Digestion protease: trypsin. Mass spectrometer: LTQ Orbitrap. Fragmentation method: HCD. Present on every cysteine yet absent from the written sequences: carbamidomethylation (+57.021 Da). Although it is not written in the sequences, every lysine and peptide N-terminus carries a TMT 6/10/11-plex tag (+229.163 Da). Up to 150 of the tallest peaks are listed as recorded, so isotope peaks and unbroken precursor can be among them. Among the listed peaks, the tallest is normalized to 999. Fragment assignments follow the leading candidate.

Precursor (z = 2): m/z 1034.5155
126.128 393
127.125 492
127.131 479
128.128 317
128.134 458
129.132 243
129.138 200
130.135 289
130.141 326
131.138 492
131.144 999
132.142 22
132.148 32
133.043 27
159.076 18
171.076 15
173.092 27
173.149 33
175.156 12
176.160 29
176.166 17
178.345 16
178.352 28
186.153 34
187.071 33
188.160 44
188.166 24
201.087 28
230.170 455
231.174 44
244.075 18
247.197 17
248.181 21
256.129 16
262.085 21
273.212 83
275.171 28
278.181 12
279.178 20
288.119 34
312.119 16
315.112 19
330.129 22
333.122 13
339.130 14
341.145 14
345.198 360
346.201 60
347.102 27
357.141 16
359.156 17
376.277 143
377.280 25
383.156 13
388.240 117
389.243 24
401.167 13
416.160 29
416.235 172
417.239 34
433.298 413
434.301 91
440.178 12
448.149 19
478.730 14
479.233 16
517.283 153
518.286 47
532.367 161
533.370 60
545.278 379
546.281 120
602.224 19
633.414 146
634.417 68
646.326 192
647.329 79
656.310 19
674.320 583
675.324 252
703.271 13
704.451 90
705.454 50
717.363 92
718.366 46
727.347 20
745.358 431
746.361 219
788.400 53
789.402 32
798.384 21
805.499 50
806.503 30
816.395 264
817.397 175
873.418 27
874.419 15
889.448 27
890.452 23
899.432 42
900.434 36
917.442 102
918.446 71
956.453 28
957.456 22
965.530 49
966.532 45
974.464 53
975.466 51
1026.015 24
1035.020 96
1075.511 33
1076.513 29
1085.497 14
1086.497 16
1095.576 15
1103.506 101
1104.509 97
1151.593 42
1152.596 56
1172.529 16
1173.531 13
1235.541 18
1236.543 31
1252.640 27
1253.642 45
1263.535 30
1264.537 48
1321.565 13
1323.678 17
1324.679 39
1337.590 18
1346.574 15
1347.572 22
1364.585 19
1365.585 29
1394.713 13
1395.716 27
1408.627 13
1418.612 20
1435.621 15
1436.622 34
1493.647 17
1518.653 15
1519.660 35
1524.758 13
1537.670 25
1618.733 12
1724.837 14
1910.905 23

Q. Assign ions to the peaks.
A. 126.128 is reporter ion, 127.125 is reporter ion, 127.131 is reporter ion, 128.128 is reporter ion, 128.134 is reporter ion, 129.132 is reporter ion, 129.138 is reporter ion, 130.135 is reporter ion, 130.141 is reporter ion, 131.138 is reporter ion, 131.144 is reporter ion, 132.142 is reporter ion isotope, 132.148 is reporter ion isotope, 133.043 is C(cam) immonium, 159.076 is int TG, 173.092 is int AT, 187.071 is int GE, 201.087 is int AE, 230.170 is tag ion, 231.174 is tag ion isotope, 244.075 is int CT-H2O, 262.085 is int CT, 288.119 is int TGE, 312.119 is int AEE-H2O, 315.112 is int CTA-H2O, 330.129 is int AEE, 333.122 is int CTA, 345.198 is b1, 346.201 is b1 isotope, 347.102 is int GEC, 359.156 is int ATGE, 376.277 is y1, 377.280 is y1 isotope, 388.240 is a2, 389.243 is a2 isotope, 401.167 is int AEEA, 416.235 is b2, 417.239 is b2 isotope, 433.298 is y2, 434.301 is y2 isotope, 448.149 is int TGEC, 517.283 is a3, 518.286 is a3 isotope, 532.367 is y3, 533.370 is y3 isotope, 545.278 is b3, 546.281 is b3 isotope, 633.414 is y4, 634.417 is y4 isotope, 646.326 is a4, 647.329 is a4 isotope, 656.310 is b4-H2O, 674.320 is b4, 675.324 is b4 isotope, 704.451 is y5, 705.454 is y5 isotope, 717.363 is a5, 718.366 is a5 isotope, 727.347 is b5-H2O, 745.358 is b5, 746.361 is b5 isotope, 788.400 is a6, 789.402 is a6 isotope, 798.384 is b6-H2O, 805.499 is y6, 806.503 is y6 isotope, 816.395 is b6, 817.397 is b6 isotope, 889.448 is a7, 890.452 is a7 isotope, 899.432 is b7-H2O, 900.434 is b7-H2O isotope, 917.442 is b7, 918.446 is b7 isotope, 956.453 is b8-H2O, 957.456 is b8-H2O isotope, 965.530 is y7, 966.532 is y7 isotope, 974.464 is b8, 975.466 is b8 isotope, 1075.511 is a9, 1076.513 is a9 isotope, 1085.497 is b9-H2O, 1086.497 is b9-H2O isotope, 1103.506 is b9, 1104.509 is b9 isotope, 1151.593 is y9, 1152.596 is y9 isotope, 1235.541 is a10, 1252.640 is y10, 1263.535 is b10, 1323.678 is y11, 1346.574 is b11-H2O, 1347.572 is b11-H2O isotope, 1364.585 is b11, 1365.585 is b11 isotope, 1394.713 is y12, 1435.621 is b12, 1518.653 is b13-H2O

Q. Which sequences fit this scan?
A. DAEEAATGECTATVGK (confidence 0.99)

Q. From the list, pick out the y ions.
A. y1, y2, y3, y4, y5, y6, y7, y9, y10, y11 and y12.

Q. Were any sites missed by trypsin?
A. Count: 0.